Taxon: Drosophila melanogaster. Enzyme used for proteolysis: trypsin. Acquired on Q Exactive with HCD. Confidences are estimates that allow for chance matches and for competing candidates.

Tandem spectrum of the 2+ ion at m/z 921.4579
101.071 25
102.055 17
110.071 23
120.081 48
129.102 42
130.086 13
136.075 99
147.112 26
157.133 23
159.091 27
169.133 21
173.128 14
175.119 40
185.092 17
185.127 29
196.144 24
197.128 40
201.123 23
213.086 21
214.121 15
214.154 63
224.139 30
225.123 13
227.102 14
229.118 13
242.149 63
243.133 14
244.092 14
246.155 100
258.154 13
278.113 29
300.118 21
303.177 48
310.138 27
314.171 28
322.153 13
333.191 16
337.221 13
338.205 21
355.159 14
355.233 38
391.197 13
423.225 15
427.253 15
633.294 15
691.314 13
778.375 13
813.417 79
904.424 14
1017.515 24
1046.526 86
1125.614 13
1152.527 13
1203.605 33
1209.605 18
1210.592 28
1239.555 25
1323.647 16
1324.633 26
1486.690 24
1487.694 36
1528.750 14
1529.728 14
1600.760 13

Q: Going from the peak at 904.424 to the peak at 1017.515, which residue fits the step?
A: The step is 113.091; leucine or isoleucine (L/I) has residue mass 113.084 and matches it.

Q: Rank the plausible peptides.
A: DTPPDISVINVWSDQR
Confidence in the match: 0.95

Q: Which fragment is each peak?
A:
- immonium Q, 101.071
- immonium W, 159.091
- y1, 175.119
- y2, 303.177
- y5, 691.314
- y14++, 813.417
- y7, 904.424
- y8, 1017.515
- y10, 1203.605

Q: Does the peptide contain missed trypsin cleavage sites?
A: No, none.

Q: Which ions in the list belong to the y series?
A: y1, y2, y5, y7, y8, y10 and y14.

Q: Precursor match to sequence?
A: Expected m/z 921.4550; deviation +3.1 ppm.

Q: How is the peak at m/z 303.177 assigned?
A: Ion: y2. m/z: 303.177. Corresponds to the last 2 residues (QR), charge 1+.